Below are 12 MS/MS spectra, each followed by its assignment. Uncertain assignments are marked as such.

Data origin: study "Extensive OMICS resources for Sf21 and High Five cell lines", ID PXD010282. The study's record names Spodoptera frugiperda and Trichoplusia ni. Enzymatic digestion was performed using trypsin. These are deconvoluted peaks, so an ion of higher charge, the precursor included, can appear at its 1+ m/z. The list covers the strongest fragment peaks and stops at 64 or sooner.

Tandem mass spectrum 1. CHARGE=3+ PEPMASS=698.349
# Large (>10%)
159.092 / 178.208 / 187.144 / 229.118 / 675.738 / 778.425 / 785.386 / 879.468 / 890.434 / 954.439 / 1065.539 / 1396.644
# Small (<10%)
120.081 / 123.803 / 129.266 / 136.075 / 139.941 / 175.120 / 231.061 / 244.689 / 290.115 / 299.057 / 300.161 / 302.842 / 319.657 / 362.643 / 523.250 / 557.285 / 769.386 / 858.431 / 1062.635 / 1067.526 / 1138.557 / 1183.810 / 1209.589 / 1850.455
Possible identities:
1. LDATGVNNVAALGNM[Oxidation]IM[Oxidation]TQK - highly likely
Modifications: oxidation on M15 and oxidation on M17 | Order taken from the database: L1-D2, T4-V6, G13-I16, M17-K20
Ions assigned:
* 229.118 = b2
* 300.161 = b3
* 523.250 = y4
* 557.285 = b6
* 785.386 = b8
* 890.434 = y8-CH4SO
* 954.439 = y8
* 1067.526 = y9
* 1138.557 = y10
* 1209.589 = y11

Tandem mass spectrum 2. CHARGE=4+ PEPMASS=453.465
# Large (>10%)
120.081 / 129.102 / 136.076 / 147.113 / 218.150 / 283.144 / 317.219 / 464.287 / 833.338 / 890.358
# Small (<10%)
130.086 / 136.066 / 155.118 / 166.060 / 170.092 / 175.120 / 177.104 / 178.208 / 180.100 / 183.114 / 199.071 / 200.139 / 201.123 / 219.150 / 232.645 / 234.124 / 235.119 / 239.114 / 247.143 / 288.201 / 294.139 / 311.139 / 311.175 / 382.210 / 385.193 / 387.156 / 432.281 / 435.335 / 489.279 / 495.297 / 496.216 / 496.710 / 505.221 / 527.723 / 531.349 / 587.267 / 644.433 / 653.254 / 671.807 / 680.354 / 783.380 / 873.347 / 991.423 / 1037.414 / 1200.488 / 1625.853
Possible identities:
1. FYPHTHNMDGFFVAK - highly likely
Modifications: none | Taxon: Trichoplusia ni | Order taken from the database: F1-Y2, P3-G10
Ions assigned:
* 120.081 = F immonium
* 129.102 = y1-H2O
* 130.086 = y1-NH3
* 136.076 = Y immonium
* 147.113 = y1
* 200.139 = y2-H2O
* 201.123 = y2-NH3
* 218.150 = y2
* 219.150 = int(FV-CO)
* 232.645 = y4²⁺
* 235.119 = int(PH)
* 239.114 = int(HT)
* 247.143 = int(FV)
* 283.144 = a2
* 311.139 = b2
* 317.219 = y3
* 464.287 = y4
* 587.267 = int(PHTHN)
* 1200.488 = b10

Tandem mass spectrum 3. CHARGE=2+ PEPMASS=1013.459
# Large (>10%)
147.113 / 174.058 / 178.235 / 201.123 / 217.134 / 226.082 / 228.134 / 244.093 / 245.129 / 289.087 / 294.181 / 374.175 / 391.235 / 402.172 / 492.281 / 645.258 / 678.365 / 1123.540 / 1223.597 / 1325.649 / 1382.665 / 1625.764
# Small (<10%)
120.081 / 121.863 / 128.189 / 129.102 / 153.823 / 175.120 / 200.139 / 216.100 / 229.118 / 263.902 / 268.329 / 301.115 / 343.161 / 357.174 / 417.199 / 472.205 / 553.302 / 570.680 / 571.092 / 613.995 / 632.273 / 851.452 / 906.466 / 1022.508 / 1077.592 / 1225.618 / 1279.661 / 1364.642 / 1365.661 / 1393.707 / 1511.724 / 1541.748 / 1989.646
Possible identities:
1. [Acetyl]-MDINEGTTTDDLWTPFK - almost certain
Modifications: acetylation on the N-terminus | Taxon: Trichoplusia ni | Order taken from the database: N4-E5, G6-T7, T8-D10, D11-L12
Ions assigned:
* 120.081 = F immonium
* 129.102 = y1-H2O
* 147.113 = y1
* 174.058 = b1
* 200.139 = int(IN-CO)
* 201.123 = int(DI-CO)
* 216.100 = int(NE-CO)
* 217.134 = int(PF-CO)
* 226.082 = int(NE-H2O)
* 228.134 = int(IN)
* 229.118 = int(DI)
* 244.093 = int(NE)
* 245.129 = int(PF)
* 289.087 = b2
* 294.181 = y2
* 301.115 = int(NEG)
* 343.161 = int(DIN)
* 374.175 = a3
* 391.235 = y3
* 402.172 = b3
* 472.205 = int(DINE)
* 492.281 = y4
* 645.258 = b5
* 678.365 = y5
* 906.466 = y7
* 1223.597 = y10
* 1364.642 = y12-NH3

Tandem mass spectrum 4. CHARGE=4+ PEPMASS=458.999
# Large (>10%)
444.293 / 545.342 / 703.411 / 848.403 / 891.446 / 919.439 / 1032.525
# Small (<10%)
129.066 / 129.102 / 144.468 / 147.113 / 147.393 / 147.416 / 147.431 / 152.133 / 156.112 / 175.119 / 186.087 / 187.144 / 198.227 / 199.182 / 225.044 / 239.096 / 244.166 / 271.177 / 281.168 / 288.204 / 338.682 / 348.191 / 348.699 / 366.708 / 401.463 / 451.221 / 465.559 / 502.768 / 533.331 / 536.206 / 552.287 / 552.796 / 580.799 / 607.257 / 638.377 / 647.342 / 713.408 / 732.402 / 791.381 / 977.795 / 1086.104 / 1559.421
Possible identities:
1. VRAPHDDGALAGQTGVLR - almost certain
Modifications: none | Taxon: Trichoplusia ni | Order taken from the database: V1-H5, G15-V16
Ions assigned:
* 129.066 = int(GA)
* 175.119 = y1
* 186.087 = int(GQ)
* 271.177 = y2-NH3
* 281.168 = b5²⁺
* 288.204 = y2
* 338.682 = b6²⁺
* 444.293 = y4
* 451.221 = b9-H2O²⁺
* 545.342 = y5
* 552.287 = b11²⁺
* 580.799 = b12²⁺
* 791.381 = b7
* 848.403 = b8
* 891.446 = a9
* 919.439 = b9
* 1032.525 = b10

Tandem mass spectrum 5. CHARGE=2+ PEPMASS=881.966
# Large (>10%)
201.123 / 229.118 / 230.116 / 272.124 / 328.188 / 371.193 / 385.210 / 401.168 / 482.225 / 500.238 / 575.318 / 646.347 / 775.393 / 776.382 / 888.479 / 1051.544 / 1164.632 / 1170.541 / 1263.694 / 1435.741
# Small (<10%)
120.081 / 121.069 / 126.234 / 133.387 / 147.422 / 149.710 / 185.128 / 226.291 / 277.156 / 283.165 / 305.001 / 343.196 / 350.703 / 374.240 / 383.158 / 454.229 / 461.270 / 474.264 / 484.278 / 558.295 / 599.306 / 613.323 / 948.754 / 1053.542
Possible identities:
1. VEVGDVIYIEANSGAVK - almost certain
Modifications: none | Order taken from the database: V1-E2, G14-K17
Ions assigned:
* 201.123 = a2
* 229.118 = b2
* 272.124 = int(VGD)
* 277.156 = int(IY)
* 328.188 = b3
* 371.193 = int(VGDV)
* 374.240 = y4
* 385.210 = b4
* 401.168 = int(EVGD)
* 461.270 = y5
* 482.225 = b5-H2O
* 500.238 = b5
* 558.295 = y6-NH3
* 575.318 = y6
* 599.306 = b6
* 646.347 = y7
* 775.393 = y8
* 888.479 = y9
* 1051.544 = y10
* 1164.632 = y11
* 1263.694 = y12
* 1435.741 = y14

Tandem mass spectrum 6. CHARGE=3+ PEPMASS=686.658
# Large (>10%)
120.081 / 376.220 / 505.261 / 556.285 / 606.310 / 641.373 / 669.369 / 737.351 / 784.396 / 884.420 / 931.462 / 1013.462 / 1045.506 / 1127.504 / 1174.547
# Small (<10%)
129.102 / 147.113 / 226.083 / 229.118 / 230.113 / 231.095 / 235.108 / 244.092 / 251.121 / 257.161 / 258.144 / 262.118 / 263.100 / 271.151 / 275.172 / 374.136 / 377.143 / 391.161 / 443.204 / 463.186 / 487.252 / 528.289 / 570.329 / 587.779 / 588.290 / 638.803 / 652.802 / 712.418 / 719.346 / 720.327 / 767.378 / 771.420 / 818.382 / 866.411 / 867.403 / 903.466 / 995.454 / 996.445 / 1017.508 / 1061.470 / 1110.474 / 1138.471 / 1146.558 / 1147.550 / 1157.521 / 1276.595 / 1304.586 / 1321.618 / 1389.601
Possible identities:
1. NRDGLIDFNEFMTETQK - almost certain
Modifications: none | Order taken from the database: N1-R2, D3-G4
Ions assigned:
* 120.081 = F immonium
* 129.102 = y1-H2O
* 147.113 = y1
* 226.083 = int(NE-H2O)
* 229.118 = int(ID)
* 230.113 = int(TQ)
* 244.092 = int(NE)
* 257.161 = y2-H2O
* 258.144 = y2-NH3
* 262.118 = int(FN)
* 271.151 = b2
* 275.172 = y2
* 376.220 = y3
* 377.143 = int(DFN)
* 391.161 = int(FNE)
* 443.204 = b4
* 463.186 = int(MTET)
* 487.252 = y4-H2O
* 505.261 = y4
* 528.289 = a5
* 556.285 = b5
* 587.779 = b10²⁺
* 606.310 = y5
* 641.373 = a6
* 652.802 = b11-NH3²⁺
* 669.369 = b6
* 719.346 = y6-H2O
* 720.327 = y6-NH3
* 737.351 = y6
* 784.396 = b7
* 866.411 = y7-H2O
* 884.420 = y7
* 903.466 = a8
* 931.462 = b8
* 995.454 = y8-H2O
* 1013.462 = y8
* 1017.508 = a9
* 1045.506 = b9
* 1110.474 = y9-NH3
* 1127.504 = y9
* 1146.558 = a10
* 1157.521 = b10-NH3
* 1174.547 = b10
* 1304.586 = b11-NH3
* 1321.618 = b11
* 1389.601 = y11

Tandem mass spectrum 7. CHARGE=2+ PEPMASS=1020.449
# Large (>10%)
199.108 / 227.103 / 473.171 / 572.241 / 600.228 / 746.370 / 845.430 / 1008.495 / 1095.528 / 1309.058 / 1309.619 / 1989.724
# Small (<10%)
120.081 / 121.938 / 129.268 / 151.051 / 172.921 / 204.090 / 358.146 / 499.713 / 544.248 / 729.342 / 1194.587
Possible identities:
1. [Gln->pyro-Glu]-QDFPEMDVSYVNENEIK - highly likely
Modifications: cyclisation to pyroglutamate on the N-terminus | Taxon: Trichoplusia ni | Order taken from the database: Q1-E5, N12-K17
Ions assigned:
* 120.081 = F immonium
* 199.108 = int(PE-CO)
* 227.103 = int(PE)
* 473.171 = int(PEMD)
* 600.228 = b5
* 729.342 = y6-NH3
* 746.370 = y6
* 845.430 = y7
* 1008.495 = y8
* 1095.528 = y9
* 1194.587 = y10
* 1309.619 = y11

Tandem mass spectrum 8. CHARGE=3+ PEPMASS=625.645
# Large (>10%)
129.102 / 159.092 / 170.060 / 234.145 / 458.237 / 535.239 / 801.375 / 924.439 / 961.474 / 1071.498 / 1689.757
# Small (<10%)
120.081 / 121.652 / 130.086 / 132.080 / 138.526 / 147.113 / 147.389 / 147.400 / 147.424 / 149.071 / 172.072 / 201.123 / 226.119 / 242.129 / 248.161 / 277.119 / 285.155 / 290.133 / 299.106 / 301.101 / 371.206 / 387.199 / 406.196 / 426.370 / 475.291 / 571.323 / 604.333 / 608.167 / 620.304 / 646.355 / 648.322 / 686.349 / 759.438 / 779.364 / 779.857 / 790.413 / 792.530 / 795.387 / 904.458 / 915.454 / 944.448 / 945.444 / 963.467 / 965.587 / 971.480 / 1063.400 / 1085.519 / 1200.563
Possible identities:
1. RVDSIDDIGNWENITK - almost certain
Modifications: none | Taxon: Trichoplusia ni | Order taken from the database: R1-D3, N13-I14
Ions assigned:
* 120.081 = b2-NH3²⁺
* 129.102 = y1-H2O
* 130.086 = y1-NH3
* 147.113 = y1
* 159.092 = W immonium
* 172.072 = int(GN)
* 201.123 = int(SI)
* 248.161 = y2
* 285.155 = int(IGN)
* 371.206 = b3
* 387.199 = y6-NH3²⁺
* 458.237 = b4
* 475.291 = y4
* 571.323 = b5
* 604.333 = y5
* 686.349 = b6
* 790.413 = y6
* 801.375 = b7
* 904.458 = y7
* 944.448 = y8-NH3
* 945.444 = y8-NH3 iso1
* 961.474 = y8
* 971.480 = b9
* 1085.519 = b10

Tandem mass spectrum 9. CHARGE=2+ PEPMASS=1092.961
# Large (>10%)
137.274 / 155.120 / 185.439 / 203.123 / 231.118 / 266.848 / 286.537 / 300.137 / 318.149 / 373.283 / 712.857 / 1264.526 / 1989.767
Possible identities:
1. VMSLLDDM[Oxidation]PEDTSETDENK - about even
Ions assigned:
* 203.123 = a2
* 231.118 = b2
* 300.137 = b3-H2O
* 318.149 = b3
* 1264.526 = y11

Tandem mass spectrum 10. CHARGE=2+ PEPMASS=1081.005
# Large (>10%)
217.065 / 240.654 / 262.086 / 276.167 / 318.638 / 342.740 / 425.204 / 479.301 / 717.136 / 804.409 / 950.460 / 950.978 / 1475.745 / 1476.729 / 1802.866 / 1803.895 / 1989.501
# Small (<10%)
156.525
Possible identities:
1. M[Oxidation]NPPTEPEAFQVWLNDTR - highly likely
Modifications: oxidation on M1 | Taxon: Trichoplusia ni | Order taken from the database: M1-N2, P4-E6, P7-V12, W13-D16, T17-R18
Ions assigned:
* 262.086 = b2
* 276.167 = y2
* 425.204 = int(PPTE)
* 804.409 = y6
* 950.460 = y16²⁺
* 1475.745 = y12
* 1802.866 = y15

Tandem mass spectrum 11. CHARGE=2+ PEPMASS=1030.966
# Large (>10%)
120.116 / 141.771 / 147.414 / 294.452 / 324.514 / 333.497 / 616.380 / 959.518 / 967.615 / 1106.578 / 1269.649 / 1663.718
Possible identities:
1. QGDTADGM[Oxidation]YFVEDGAISIR - about even
Ions assigned:
* 616.380 = y6
* 959.518 = y9
* 1106.578 = y10
* 1269.649 = y11

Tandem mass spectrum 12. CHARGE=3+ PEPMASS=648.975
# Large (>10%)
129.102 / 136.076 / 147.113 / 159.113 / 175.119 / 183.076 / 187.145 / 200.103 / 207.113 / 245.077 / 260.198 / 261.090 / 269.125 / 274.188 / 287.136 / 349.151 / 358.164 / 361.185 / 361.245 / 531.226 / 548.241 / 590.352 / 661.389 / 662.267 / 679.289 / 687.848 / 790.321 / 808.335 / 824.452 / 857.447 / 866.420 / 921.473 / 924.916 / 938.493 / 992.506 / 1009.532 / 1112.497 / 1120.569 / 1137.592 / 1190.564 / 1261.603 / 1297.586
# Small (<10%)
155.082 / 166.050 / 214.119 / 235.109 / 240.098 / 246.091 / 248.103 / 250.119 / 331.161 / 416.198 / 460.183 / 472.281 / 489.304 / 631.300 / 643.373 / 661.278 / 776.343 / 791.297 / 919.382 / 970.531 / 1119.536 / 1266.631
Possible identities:
1. AQSFNMEQANYATQTLK - almost certain
Modifications: none | Order taken from the database: A1-Q2, F4-M6
Ions assigned:
* 129.102 = y1-H2O
* 136.076 = Y immonium
* 147.113 = y1
* 183.076 = b2-NH3
* 200.103 = b2
* 207.113 = int(SF-CO)
* 235.109 = int(SF)
* 246.091 = int(NM)
* 260.198 = y2
* 261.090 = int(ME)
* 269.125 = b3-H2O
* 287.136 = b3
* 331.161 = int(TQT)
* 349.151 = int(SFN)
* 361.245 = y3
* 416.198 = b4-H2O
* 472.281 = y4-NH3
* 489.304 = y4
* 531.226 = b5-NH3
* 590.352 = y5
* 643.373 = y6-H2O
* 661.278 = b6-H2O
* 661.389 = y6
* 662.267 = b6-NH3
* 679.289 = b6
* 790.321 = b7-H2O
* 791.297 = b7-NH3
* 808.335 = b7
* 824.452 = y7
* 921.473 = y8-NH3
* 938.493 = y8
* 992.506 = y9-NH3
* 1009.532 = y9
* 1120.569 = y10-NH3
* 1137.592 = y10
* 1266.631 = y11